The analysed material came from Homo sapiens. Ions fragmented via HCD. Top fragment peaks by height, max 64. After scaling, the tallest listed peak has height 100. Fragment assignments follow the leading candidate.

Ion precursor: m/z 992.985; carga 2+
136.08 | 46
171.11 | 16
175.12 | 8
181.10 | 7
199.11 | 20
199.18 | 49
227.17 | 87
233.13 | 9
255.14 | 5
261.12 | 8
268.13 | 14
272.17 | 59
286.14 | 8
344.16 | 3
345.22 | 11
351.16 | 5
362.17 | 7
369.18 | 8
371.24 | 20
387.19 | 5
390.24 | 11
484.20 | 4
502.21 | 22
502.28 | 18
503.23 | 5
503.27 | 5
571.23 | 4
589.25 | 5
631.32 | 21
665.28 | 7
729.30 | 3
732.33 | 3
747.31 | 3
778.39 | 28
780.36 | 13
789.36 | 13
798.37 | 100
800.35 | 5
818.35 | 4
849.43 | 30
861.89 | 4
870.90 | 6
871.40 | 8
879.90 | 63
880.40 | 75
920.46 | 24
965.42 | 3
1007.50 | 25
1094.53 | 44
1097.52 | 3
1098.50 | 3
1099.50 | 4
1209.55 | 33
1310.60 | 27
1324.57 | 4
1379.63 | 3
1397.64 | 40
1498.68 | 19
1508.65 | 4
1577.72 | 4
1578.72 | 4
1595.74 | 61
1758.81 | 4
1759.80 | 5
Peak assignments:
136.08	imm. Y
171.11	int PT-CO
175.12	y1
181.10	int PT-H2O
199.11	int PT
199.18	a2
227.17	b2
233.13	int YP-CO
255.14	y2-NH3
261.12	int YP
268.13	int PTS-H2O
272.17	y2
286.14	int PTS
344.16	int YPT-H2O
362.17	int YPT
371.24	y3
387.19	int PTST
390.24	b3
502.21	int PTSTN[Deamidated]
502.28	y4
589.25	int PTSTN[Deamidated]S
631.32	y5
778.39	y6
789.36	y15-H2O++
798.37	y15++
849.43	y7
870.90	y16-H2O++
871.40	y16-NH3++
879.90	y16++
880.40	y16++ 13C
920.46	y8
1007.50	y9
1094.53	y10
1209.55	y11
1310.60	y12
1379.63	y13-H2O
1397.64	y13
1498.68	y14
1577.72	y15-H2O
1578.72	y15-NH3
1595.74	y15
Ranking:
  ILYPTSTN[Deamidated]SSAAFEMVPR - very strong, 99%
Mods: deamidation on N8
Molecular formula: C88H137N21O29S
Matched intensity: 90%
Neutral mass: 1983.955 Da